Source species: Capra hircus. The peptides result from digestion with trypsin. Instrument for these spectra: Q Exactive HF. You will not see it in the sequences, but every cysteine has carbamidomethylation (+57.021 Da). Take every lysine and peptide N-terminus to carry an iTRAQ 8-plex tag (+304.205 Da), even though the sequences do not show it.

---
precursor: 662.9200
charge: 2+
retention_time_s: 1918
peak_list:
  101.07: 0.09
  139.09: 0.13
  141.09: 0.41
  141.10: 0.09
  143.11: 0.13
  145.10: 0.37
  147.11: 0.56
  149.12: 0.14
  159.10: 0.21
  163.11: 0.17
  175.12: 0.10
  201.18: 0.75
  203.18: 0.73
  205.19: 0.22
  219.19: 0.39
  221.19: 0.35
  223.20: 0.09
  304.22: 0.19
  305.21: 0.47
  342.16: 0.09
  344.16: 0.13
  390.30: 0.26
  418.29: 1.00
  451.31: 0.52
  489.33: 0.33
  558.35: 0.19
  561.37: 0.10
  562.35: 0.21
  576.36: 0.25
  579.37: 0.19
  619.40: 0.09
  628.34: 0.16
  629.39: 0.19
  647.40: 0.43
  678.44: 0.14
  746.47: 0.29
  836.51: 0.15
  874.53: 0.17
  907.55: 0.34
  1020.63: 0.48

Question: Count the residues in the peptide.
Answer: 7 residues in total.

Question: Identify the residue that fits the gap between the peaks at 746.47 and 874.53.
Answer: It works out to 128.06, which fits glutamine (Q) (residue mass 128.06).

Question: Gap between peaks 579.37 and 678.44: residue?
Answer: Delta = 99.07; match: valine (V) (residue mass 99.07).

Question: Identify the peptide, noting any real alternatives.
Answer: IASAVQK
Match probability: 99%
Could also be: none

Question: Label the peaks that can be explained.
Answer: imm Q (101.07), whole tag (305.21), a(1) (390.30), b(1) (418.29), y(1) (451.31), b(2) (489.33), b(3)-18 (558.35), y(2)-17 (562.35), b(3) (576.36), y(2) (579.37), a(4) (619.40), b(4)-18 (629.39), b(4) (647.40), y(3) (678.44), b(5) (746.47), y(5) (836.51), b(6) (874.53), y(6) (907.55)

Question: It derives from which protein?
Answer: Laminin subunit gamma-1 (LAMC1, A0A452EL69), residues 1431 to 1437.

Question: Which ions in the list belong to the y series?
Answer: y1, y2, y3, y5 and y6.

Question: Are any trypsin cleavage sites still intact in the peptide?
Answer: Missed cleavages: none.